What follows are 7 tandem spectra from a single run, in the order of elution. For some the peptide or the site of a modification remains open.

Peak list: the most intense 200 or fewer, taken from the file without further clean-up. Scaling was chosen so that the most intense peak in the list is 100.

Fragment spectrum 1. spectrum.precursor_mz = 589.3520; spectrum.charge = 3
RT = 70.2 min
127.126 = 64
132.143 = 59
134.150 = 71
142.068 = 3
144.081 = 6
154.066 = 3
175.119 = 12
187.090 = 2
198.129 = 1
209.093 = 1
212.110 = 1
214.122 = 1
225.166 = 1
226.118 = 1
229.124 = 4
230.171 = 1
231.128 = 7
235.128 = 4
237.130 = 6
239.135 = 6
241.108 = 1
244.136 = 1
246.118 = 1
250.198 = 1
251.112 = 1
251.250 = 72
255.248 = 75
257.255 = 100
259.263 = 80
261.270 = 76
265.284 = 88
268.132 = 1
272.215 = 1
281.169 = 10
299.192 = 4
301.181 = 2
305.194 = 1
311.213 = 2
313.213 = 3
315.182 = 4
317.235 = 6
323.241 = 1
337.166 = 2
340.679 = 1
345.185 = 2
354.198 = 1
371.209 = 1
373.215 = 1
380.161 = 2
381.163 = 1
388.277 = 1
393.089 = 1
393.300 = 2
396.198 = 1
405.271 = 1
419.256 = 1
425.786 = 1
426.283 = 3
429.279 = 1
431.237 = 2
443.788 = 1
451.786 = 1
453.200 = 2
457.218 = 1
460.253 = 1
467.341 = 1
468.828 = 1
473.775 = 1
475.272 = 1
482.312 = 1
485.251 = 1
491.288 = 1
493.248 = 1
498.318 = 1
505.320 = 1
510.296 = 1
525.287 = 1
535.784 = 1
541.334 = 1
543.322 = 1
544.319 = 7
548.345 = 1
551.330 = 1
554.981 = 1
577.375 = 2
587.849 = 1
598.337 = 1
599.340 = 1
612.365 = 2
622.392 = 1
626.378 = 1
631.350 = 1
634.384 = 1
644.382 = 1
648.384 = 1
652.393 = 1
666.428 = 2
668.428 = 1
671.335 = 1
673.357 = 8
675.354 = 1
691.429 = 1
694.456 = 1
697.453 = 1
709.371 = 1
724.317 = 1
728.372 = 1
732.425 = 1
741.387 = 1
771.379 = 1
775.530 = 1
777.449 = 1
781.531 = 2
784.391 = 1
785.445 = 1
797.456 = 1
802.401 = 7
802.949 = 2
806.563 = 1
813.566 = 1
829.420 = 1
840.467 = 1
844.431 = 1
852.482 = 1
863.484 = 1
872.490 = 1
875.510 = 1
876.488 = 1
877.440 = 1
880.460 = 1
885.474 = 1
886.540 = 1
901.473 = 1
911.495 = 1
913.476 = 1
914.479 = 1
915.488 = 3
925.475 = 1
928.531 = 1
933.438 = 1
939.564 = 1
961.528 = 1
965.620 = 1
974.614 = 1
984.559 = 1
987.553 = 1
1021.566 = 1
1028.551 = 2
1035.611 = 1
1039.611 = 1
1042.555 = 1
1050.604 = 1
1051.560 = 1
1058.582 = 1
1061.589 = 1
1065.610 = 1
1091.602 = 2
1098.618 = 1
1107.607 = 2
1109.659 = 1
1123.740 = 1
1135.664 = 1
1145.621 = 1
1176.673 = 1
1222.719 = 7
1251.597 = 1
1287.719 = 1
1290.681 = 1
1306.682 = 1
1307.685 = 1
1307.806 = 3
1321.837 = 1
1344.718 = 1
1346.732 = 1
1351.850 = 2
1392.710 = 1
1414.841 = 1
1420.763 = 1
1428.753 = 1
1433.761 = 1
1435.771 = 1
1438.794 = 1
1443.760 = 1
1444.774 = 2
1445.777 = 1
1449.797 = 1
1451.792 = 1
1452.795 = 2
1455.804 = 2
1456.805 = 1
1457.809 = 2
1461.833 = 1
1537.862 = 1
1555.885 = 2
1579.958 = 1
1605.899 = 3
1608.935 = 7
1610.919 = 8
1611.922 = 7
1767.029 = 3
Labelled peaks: 127.126 reporter ion, 132.143 reporter ion, 134.150 reporter ion, 175.119 y1, 419.256 b1, 426.283 b2 2+, 431.237 y3, 544.319 y4, 673.357 y5, 732.425 b7 2+, 784.391 y6-H2O, 802.401 y6, 915.488 y7, 1222.719 b5
Proposed peptide: [TMTpro]-NK[TMTpro]IEELQQR
Confidence in the match: 90%

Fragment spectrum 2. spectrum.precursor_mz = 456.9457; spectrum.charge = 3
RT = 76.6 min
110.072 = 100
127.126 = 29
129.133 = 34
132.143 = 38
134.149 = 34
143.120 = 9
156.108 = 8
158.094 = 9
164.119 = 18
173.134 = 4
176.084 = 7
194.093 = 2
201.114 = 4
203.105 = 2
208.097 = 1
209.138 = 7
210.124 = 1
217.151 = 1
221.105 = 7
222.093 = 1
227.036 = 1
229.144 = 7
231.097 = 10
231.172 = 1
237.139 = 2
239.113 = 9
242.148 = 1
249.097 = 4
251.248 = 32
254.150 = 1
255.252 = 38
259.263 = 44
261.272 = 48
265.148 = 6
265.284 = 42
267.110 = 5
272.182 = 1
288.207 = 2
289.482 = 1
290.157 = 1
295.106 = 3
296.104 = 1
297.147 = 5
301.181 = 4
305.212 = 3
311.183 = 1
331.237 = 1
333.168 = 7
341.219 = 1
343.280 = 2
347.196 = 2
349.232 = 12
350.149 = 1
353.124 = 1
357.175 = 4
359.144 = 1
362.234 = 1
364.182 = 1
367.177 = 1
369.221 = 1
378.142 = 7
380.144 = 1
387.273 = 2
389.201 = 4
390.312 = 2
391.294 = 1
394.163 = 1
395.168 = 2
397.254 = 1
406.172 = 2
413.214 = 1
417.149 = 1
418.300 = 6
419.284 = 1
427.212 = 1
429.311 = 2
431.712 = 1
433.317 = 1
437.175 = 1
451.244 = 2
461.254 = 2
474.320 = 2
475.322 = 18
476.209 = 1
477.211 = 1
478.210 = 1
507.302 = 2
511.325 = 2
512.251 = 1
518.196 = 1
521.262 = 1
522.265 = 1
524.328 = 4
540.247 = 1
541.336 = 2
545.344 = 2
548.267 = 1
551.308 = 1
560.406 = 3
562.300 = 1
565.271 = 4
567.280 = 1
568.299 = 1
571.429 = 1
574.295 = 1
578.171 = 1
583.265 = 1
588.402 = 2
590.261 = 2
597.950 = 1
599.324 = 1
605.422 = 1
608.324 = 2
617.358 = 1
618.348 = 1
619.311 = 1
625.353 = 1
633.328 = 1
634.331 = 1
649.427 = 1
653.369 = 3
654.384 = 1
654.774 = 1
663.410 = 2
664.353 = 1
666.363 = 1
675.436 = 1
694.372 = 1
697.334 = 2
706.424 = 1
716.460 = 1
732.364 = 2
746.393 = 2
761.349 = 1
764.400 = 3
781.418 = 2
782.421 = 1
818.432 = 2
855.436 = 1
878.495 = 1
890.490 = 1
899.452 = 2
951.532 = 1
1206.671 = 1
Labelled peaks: 110.072 imm. H, 127.126 reporter ion, 129.133 reporter ion, 132.143 reporter ion, 134.149 reporter ion, 158.094 y1-NH3, 254.150 y4-NH3 2+, 288.207 y2, 305.212 whole tag, 387.273 y3, 395.168 internal-QEH, 418.300 b1, 475.322 b2, 507.302 y4-NH3, 524.328 y4, 560.406 a3, 588.402 b3, 653.369 y5, 716.460 b4, 764.400 y6-NH3, 781.418 y6, 782.421 y6 iso1, 951.532 y8
Proposed peptide: [TMTpro]-LGLQEHVIR
Confidence in the match: 99%

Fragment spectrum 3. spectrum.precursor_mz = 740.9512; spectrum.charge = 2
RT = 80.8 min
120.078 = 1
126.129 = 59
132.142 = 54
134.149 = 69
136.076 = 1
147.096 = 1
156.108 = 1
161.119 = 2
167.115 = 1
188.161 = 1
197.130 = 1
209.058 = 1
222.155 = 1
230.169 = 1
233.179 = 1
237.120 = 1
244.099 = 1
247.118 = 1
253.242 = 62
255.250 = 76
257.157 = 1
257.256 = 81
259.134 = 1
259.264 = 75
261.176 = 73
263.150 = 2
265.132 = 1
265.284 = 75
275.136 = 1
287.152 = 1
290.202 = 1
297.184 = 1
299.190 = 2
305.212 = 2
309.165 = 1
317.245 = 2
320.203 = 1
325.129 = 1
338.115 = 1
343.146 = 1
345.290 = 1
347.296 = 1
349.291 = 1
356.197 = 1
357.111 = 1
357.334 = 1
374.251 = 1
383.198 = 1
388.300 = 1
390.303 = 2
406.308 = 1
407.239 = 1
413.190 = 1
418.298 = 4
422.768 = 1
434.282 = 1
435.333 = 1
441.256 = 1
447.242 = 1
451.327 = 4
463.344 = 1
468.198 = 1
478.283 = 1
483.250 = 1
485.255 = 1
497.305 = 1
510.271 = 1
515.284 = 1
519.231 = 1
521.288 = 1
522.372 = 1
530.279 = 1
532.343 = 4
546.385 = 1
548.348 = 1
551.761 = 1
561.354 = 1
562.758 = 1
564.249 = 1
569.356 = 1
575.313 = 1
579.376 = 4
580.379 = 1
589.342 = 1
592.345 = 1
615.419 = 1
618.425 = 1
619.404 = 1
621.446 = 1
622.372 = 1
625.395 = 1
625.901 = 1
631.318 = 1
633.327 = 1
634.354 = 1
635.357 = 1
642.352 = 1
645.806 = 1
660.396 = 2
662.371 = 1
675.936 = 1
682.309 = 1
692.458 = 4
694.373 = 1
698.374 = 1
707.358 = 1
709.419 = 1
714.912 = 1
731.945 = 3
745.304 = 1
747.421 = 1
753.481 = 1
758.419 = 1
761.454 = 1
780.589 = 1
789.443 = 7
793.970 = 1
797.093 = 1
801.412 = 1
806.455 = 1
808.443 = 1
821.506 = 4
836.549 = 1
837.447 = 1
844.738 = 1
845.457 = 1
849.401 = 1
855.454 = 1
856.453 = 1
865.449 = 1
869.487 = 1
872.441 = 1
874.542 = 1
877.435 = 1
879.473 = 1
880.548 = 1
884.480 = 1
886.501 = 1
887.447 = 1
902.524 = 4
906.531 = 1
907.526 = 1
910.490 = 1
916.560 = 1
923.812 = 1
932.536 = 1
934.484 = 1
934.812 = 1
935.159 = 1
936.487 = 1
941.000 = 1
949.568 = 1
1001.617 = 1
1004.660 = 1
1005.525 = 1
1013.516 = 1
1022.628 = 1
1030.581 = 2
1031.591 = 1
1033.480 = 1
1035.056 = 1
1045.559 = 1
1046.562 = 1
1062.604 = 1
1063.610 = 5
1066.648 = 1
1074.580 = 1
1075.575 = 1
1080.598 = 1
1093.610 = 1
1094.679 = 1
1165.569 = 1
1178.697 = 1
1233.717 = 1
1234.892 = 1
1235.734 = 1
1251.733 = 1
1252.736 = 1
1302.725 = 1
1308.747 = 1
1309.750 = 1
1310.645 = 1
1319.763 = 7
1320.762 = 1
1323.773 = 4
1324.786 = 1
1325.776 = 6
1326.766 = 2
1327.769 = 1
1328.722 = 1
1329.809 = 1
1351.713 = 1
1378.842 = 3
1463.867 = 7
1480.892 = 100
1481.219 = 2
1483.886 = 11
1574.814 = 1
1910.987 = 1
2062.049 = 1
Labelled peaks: 126.129 reporter ion, 132.142 reporter ion, 134.149 reporter ion, 305.212 whole tag, 390.303 a1, 418.298 b1, 451.327 y1, 532.343 b2, 579.376 y2, 580.379 y2 iso1, 660.396 b3, 692.458 y3, 731.945 parent-H2O 2+, 789.443 b4, 821.506 y4, 902.524 b5, 932.536 y5-NH3, 949.568 y5, 1030.581 b6, 1031.591 b6 iso1, 1063.610 y6, 1480.892 parent
Proposed peptide: [TMTpro]-INQELQK[TMTpro]
Confidence in the match: 65%
Other possibilities: [TMTpro]-LNQEIQK[TMTpro], probability 20%; [TMTpro]-INQEIQK[TMTpro], probability 5%
The I/L forms fit the peaks equally well.

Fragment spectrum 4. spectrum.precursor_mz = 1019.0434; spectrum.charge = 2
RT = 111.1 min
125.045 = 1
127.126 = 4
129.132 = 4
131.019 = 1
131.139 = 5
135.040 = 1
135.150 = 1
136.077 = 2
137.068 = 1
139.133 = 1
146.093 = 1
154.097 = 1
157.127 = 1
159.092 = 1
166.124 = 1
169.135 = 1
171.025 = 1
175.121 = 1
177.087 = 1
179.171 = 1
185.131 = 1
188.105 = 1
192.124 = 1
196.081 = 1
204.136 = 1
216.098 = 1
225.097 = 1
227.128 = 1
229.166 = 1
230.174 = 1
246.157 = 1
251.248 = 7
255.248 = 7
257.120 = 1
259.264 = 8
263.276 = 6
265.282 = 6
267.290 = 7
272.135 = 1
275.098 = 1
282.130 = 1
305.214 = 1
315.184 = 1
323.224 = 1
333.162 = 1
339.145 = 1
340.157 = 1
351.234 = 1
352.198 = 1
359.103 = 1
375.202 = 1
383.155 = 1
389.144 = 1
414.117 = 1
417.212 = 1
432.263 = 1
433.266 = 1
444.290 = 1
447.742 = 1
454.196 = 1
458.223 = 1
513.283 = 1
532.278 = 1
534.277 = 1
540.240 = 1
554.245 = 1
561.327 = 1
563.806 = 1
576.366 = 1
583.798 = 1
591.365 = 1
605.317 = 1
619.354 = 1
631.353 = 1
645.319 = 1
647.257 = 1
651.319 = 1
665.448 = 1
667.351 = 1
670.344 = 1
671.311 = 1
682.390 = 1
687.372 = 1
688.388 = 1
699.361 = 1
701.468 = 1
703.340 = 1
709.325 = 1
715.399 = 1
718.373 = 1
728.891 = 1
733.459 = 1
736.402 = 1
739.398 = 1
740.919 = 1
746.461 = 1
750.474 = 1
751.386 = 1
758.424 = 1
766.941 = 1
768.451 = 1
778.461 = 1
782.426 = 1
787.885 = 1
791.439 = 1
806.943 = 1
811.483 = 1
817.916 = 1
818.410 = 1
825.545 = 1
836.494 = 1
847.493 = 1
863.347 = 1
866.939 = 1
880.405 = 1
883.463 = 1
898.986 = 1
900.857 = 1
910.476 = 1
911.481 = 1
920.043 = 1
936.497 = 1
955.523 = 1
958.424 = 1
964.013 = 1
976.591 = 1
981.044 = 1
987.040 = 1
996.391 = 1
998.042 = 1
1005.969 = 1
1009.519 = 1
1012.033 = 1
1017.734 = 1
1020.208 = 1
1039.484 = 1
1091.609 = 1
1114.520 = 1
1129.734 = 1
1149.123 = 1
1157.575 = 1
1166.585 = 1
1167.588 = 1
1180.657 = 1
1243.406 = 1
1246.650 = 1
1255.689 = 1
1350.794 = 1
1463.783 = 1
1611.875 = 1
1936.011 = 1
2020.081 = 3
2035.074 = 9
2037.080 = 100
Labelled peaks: 127.126 reporter ion, 129.132 reporter ion, 131.139 reporter ion, 135.150 reporter ion, 136.077 imm. Y, 159.092 imm. W, 175.121 y1, 246.157 y2, 305.214 whole tag, 375.202 y3, 591.365 a2, 619.354 b2, 670.344 y6-NH3, 687.372 y6, 758.424 y7, 782.426 b3, 910.476 b4, 1166.585 b6, 1167.588 b6 iso1, 1255.689 y11, 1463.783 b9, 2037.080 parent
Proposed peptide: [TMTpro]-QWYQQQLALAQEAR
Confidence in the match: 60%

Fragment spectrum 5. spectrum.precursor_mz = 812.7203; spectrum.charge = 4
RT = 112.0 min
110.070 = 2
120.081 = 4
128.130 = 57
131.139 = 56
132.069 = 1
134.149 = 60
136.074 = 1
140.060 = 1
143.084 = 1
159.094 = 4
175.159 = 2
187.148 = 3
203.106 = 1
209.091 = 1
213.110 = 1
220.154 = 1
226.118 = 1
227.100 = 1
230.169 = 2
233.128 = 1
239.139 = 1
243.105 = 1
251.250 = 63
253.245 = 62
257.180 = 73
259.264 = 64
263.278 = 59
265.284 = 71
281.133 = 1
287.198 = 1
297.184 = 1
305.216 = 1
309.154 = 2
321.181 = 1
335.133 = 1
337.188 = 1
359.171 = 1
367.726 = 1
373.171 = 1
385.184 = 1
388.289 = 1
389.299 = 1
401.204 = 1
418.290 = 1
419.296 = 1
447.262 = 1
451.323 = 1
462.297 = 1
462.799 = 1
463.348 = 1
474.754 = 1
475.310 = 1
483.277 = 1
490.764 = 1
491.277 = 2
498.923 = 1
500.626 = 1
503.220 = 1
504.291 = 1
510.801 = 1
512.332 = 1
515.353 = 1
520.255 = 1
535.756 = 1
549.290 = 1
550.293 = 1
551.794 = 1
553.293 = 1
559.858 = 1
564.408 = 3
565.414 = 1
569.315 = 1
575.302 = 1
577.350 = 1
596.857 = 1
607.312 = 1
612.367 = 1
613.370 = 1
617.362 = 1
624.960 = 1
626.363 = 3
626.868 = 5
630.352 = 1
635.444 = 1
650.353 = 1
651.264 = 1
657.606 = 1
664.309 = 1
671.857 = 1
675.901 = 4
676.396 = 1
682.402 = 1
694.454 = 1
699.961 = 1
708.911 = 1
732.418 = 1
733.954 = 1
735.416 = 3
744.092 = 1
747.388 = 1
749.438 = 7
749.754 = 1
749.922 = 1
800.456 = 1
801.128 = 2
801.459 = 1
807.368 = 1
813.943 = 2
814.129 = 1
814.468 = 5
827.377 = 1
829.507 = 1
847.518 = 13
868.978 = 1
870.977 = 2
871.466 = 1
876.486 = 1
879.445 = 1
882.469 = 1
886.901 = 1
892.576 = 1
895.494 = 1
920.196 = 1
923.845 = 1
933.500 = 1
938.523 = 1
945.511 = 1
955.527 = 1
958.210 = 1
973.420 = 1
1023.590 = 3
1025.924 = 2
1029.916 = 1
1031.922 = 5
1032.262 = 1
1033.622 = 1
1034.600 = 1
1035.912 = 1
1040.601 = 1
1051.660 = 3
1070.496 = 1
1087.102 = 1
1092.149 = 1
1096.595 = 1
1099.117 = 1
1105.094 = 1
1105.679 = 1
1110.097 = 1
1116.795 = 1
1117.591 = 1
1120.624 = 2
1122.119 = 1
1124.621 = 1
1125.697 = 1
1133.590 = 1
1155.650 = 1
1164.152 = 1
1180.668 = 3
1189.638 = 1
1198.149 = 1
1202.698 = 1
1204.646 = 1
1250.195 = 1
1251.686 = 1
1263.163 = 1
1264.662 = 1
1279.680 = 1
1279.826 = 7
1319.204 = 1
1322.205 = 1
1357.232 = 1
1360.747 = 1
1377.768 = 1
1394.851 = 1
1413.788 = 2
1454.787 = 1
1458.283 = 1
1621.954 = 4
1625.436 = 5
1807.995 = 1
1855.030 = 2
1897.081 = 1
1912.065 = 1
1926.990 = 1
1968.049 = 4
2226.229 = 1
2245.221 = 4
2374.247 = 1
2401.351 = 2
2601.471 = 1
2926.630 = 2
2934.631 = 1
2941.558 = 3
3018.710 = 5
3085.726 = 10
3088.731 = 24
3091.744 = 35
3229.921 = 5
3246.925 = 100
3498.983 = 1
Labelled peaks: 120.081 imm. F, 128.130 reporter ion, 131.139 reporter ion, 134.149 reporter ion, 305.216 whole tag, 451.323 y1, 462.297 b3 2+, 491.277 b2, 564.408 y2, 565.414 y2 iso1, 617.362 b6-H2O 2+, 626.363 b6 2+, 675.901 b7 2+, 749.438 b8 2+, 801.128 b13 3+, 801.459 b13 3+ iso1, 829.507 y5-H2O, 847.518 y5, 870.977 b10 2+, 895.494 b16 3+, 958.210 y17 3+, 1033.622 b4-H2O, 1034.600 y13 2+, 1051.660 b4, 1099.117 y14 2+, 1180.668 b5, 1279.826 y6, 1394.851 y7, 1621.954 y9, 2401.351 b13
Proposed peptide: [TMTpro]-ADK[TMTpro]QEAVFENLDK[TMTpro]PGEIK[TMTpro]
Confidence in the match: 90%

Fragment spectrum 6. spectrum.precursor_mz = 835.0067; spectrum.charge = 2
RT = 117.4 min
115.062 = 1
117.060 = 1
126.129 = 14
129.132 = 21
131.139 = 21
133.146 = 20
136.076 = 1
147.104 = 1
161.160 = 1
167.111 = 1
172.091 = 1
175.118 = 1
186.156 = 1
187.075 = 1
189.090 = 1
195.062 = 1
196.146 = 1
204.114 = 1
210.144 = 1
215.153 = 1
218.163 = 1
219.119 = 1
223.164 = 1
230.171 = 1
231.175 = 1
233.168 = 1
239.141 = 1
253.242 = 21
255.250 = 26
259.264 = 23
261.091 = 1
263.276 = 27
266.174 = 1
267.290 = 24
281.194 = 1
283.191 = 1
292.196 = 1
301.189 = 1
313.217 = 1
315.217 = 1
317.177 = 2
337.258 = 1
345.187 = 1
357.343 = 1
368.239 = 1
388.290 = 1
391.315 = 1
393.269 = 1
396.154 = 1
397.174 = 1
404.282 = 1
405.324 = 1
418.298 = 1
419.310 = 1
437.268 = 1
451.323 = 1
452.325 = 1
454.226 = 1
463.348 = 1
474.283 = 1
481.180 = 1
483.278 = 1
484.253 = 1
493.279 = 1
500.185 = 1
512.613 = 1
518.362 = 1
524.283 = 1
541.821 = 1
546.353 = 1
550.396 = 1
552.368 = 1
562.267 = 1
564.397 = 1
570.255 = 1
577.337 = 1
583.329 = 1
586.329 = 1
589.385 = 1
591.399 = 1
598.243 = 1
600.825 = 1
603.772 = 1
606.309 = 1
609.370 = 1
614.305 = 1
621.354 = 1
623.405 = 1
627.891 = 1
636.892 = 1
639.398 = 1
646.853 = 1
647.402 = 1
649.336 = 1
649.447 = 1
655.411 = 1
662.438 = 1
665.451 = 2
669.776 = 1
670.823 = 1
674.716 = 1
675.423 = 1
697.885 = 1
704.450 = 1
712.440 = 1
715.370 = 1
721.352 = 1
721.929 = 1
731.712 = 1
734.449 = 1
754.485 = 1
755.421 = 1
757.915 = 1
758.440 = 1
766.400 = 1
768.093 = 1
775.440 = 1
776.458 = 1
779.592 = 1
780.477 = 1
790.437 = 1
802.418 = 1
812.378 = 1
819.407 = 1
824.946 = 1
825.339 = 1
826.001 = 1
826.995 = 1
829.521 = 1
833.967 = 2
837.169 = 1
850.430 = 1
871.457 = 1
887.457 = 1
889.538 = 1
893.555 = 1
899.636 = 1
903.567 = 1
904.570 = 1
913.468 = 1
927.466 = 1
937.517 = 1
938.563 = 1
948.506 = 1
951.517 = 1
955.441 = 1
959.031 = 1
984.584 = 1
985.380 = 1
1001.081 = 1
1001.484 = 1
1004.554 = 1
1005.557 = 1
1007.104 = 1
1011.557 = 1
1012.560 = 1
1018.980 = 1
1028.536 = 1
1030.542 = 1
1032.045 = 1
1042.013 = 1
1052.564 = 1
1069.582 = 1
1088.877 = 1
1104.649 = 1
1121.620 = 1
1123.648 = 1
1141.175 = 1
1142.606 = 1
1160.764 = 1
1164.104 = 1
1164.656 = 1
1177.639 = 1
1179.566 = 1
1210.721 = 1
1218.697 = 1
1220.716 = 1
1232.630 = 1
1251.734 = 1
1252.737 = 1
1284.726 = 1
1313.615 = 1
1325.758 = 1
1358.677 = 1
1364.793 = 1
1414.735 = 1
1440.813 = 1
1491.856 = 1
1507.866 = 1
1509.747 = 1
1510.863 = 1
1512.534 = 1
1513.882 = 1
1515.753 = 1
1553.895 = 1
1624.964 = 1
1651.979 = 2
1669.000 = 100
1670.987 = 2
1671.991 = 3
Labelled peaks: 126.129 reporter ion, 129.132 reporter ion, 131.139 reporter ion, 133.146 reporter ion, 418.298 b1, 451.323 y1, 452.325 y1 iso1, 518.362 a2, 546.353 b2, 564.397 y2, 647.402 b3, 665.451 y3, 758.440 b4-H2O, 780.477 y4, 826.001 parent-H2O 2+, 889.538 b5, 893.555 y5, 1004.554 b6, 1005.557 b6 iso1, 1123.648 y7, 1218.697 b8, 1669.000 parent
Proposed peptide: [TMTpro]-LQTELDTLK[TMTpro]
Confidence in the match: 90%

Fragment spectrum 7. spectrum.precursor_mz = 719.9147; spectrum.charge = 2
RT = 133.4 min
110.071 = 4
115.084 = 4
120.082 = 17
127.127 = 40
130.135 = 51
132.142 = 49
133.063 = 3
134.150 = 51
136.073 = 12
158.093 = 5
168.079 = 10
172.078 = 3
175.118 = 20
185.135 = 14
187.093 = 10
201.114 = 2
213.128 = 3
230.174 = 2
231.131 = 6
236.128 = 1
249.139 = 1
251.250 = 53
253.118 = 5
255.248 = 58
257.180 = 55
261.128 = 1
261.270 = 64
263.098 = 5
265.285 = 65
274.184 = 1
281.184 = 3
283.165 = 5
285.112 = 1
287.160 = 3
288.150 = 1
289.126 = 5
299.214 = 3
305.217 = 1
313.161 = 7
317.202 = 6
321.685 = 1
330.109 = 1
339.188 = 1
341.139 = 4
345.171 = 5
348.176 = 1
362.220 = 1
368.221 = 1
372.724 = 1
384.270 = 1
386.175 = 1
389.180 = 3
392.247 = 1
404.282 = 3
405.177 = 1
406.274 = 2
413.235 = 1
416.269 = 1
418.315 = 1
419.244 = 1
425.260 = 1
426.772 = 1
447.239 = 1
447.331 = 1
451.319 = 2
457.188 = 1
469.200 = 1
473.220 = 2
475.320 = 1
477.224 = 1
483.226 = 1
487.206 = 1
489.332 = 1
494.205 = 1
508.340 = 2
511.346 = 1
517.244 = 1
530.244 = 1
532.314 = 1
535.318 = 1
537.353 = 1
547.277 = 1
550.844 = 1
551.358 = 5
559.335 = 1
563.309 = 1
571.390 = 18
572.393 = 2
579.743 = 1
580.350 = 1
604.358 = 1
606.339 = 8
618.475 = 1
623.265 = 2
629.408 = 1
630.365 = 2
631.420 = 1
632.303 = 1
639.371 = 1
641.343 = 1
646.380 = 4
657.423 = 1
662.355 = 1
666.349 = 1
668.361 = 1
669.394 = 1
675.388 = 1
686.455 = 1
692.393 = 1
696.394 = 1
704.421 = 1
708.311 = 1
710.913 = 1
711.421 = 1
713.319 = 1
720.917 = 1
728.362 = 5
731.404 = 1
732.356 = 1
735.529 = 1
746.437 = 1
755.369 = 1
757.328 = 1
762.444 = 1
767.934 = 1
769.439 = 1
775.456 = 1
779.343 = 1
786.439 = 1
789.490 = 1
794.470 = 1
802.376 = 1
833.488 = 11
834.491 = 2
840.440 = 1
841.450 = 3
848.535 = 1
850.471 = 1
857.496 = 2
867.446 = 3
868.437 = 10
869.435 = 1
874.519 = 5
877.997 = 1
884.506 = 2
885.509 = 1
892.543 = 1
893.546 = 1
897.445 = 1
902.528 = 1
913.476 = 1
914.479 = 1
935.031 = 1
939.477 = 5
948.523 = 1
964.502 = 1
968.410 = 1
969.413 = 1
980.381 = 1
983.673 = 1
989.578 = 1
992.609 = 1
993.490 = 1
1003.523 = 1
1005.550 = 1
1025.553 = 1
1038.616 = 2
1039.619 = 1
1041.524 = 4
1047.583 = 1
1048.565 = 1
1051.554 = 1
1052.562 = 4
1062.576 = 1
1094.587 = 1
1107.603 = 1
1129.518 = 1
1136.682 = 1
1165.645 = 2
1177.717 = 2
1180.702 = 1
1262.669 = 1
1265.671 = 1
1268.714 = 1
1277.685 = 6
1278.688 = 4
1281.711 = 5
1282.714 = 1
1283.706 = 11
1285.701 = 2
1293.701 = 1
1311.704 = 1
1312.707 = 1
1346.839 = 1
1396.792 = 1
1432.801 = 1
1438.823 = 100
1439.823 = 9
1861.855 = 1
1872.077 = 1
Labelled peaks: 120.082 imm. F, 127.127 reporter ion, 130.135 reporter ion, 132.142 reporter ion, 134.150 reporter ion, 158.093 y1-NH3, 175.118 y1, 274.184 y2, 305.217 whole tag, 392.247 b1, 571.390 y5, 572.393 y5 iso1, 606.339 b3, 669.394 y6-NH3, 710.913 parent-H2O 2+, 833.488 y7, 834.491 y7 iso1, 840.440 a5, 868.437 b5, 869.435 b5 iso1, 939.477 b6, 948.523 y8, 1047.583 y9, 1052.562 b7, 1165.645 b8, 1438.823 parent, 1439.823 parent iso1
Proposed peptide: [TMTpro]-SVDFDALLVR
Confidence in the match: 90%

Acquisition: Organism(s): Cricetulus griseus. Recorded for this sample: run type: fraction series; strain: CHO-K1 GS; material: cells; extract: tryptic peptides, high pH reversed-phase fraction; fraction: fraction 3. The digesting enzyme was trypsin. The mass spectrometer used for acquisition was timsTOF Pro.